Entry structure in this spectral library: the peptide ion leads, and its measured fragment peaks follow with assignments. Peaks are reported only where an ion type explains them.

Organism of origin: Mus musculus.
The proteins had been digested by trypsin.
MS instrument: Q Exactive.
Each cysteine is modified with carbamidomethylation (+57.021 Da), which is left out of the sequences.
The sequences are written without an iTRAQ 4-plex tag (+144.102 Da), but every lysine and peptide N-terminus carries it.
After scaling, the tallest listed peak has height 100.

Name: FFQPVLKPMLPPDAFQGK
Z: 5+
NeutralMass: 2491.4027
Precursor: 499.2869
peaks:
  - {mz: 120.08, intensity: 100, label: "imm F"}
  - {mz: 348.24, intensity: 84, label: "y2"}
  - {mz: 291.21, intensity: 58, label: "y1"}
  - {mz: 567.30, intensity: 53, label: "b3"}
  - {mz: 459.27, intensity: 34, label: "y3-NH3"}
  - {mz: 310.14, intensity: 33, label: "PPD internal"}
  - {mz: 145.11, intensity: 32, label: "whole tag"}
  - {mz: 502.27, intensity: 23, label: "y8²⁺"}
  - {mz: 574.86, intensity: 19, label: "b7²⁺"}
  - {mz: 664.36, intensity: 19, label: "b4"}
  - {mz: 292.18, intensity: 18, label: "b1"}
  - {mz: 439.25, intensity: 15, label: "b2"}
  - {mz: 476.30, intensity: 15, label: "y3"}
  - {mz: 381.18, intensity: 14, label: "PPDA internal"}
  - {mz: 582.41, intensity: 13, label: "PVLK internal"}
  - {mz: 688.90, intensity: 13, label: "b9²⁺"}
  - {mz: 229.10, intensity: 12, label: "PM internal"}
  - {mz: 213.09, intensity: 12, label: "PD internal"}
  - {mz: 539.31, intensity: 11, label: "a3"}
  - {mz: 906.48, intensity: 11, label: "y7"}
  - {mz: 623.36, intensity: 10, label: "y4"}
  - {mz: 284.12, intensity: 9, label: "PDA internal"}
  - {mz: 386.29, intensity: 9, label: "LK internal"}
  - {mz: 614.38, intensity: 9, label: "b8-H2O²⁺"}
  - {mz: 745.45, intensity: 8, label: "b10²⁺"}
  - {mz: 763.43, intensity: 8, label: "b5"}
  - {mz: 810.51, intensity: 8, label: "PVLKPM internal"}
Match probability: 99%